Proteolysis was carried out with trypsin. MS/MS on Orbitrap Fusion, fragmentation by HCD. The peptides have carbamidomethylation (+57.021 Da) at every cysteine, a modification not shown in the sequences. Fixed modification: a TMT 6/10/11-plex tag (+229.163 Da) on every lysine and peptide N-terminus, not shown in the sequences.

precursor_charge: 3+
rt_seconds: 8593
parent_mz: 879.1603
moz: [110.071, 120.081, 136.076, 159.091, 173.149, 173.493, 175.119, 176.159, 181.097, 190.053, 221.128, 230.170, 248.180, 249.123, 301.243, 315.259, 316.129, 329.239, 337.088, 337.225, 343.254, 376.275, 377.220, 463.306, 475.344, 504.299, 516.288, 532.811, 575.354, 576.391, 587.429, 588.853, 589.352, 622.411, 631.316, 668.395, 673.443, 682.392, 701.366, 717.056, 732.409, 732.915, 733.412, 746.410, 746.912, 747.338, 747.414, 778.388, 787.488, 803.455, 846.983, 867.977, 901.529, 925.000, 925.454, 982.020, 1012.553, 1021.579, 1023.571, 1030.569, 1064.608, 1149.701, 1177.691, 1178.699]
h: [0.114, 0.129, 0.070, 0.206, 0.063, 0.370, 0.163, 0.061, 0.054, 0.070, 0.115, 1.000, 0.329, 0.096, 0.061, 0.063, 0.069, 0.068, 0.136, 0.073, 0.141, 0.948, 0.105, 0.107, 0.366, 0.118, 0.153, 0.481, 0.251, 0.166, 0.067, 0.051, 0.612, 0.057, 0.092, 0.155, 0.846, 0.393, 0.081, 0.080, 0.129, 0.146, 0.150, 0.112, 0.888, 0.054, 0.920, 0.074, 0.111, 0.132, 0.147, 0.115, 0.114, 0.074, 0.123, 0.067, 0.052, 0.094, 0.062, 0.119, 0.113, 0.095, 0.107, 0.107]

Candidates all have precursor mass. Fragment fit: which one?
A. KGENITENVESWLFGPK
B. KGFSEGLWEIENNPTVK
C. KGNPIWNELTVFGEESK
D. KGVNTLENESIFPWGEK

(B)

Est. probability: 99%
Ion assignments: 230.170 (cleaved tag); 376.275 (y1); 747.414 (b9 2+ iso1); 746.912 (b9 2+); 673.443 (y4); 589.352 (b7 2+); 532.811 (b6 2+); 682.392 (b8 2+); 475.344 (y2); 159.091 (W immonium); 576.391 (y3); 803.455 (b10 2+); 120.081 (F immonium); 1030.569 (y7); 504.299 (b5 2+); 867.977 (b11 2+); 901.529 (y6); 1064.608 (b6); 787.488 (y5); 1178.699 (b7 iso1); 1177.691 (b7); 1149.701 (a7); 925.000 (b12 2+); 337.225 (y4 2+); 316.129 (internal WE); 982.020 (b13 2+); 587.429 (b1); 1012.553 (y7-H2O)